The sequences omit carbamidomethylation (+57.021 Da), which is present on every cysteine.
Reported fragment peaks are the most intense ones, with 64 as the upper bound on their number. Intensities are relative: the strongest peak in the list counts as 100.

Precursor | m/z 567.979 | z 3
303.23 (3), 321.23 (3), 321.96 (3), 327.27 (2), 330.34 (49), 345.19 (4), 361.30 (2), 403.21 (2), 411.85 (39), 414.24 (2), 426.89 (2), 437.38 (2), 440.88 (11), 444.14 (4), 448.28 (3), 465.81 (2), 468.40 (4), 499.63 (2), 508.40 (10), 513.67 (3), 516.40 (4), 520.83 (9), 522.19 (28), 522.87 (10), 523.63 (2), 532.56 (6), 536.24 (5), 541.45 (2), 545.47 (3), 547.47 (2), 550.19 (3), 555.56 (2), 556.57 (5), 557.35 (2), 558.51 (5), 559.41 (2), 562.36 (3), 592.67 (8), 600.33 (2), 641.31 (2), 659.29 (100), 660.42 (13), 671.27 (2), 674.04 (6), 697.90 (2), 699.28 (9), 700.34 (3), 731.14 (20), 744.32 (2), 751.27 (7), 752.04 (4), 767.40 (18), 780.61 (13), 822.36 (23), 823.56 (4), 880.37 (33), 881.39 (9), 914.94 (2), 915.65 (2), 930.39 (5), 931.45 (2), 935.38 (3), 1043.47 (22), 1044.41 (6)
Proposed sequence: VTDKPILIYPNSGER [0.99]
Mods: none
Molecular formula: C76H124N20O24
Monoisotopic mass: 1700.9097 Da
Backbone bonds with an ion: 7 of 14
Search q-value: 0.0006
From protein: homocysteine S-methyltransferase (LOC_Os12g41390, Q2QME6)
Neutral mass: 1700.915 Da
Order not fixed by the main ion series: V1-T2, D3-K4, P5-L7, P10-N11, G13-R15
Marked peaks: y4 448.28, y6 659.29, y6++ 330.34, y7 822.36, y7++ 411.85, y8 935.38, y8++ 468.40, y13++ 751.27, b4 444.14, b7 767.40, b8 880.37, b8++ 440.88, b9 1043.47, b9++ 522.19, b12++ 671.27, y6 13C 660.42, y7 13C 823.56, b8 13C 881.39, b9 13C 1044.41

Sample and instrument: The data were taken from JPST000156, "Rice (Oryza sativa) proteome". Sample from Oryza sativa. Recorded for this sample: material: undifferentiated cultured cells; extract: tryptic digest; fraction: IEF fraction 4. Proteins were cut into peptides with trypsin. The instrument was LTQ Orbitrap. Expect fragment mass errors of up to 0.5 m/z.